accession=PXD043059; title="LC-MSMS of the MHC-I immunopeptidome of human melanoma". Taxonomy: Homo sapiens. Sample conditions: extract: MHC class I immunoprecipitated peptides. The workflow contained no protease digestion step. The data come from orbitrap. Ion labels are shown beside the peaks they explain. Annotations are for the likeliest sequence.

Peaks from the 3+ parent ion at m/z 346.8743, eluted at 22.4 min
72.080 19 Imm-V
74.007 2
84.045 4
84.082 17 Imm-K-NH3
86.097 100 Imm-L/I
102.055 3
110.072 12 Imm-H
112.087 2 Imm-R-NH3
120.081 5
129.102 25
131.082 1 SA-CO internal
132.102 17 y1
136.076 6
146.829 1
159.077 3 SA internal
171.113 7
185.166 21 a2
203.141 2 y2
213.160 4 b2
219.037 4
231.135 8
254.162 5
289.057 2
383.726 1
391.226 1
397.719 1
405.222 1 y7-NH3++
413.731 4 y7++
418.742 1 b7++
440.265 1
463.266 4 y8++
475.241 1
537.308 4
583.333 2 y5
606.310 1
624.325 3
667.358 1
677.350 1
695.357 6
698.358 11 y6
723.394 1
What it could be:
  LVKDRHSAL [99%]
Mods: none
Elemental formula: C45H79N15O13
Calculated monoisotopic mass: 1037.5982 Da
Precursor mass error: +2.8 ppm
Cleavages seen: 6 of 8
Species: Homo sapiens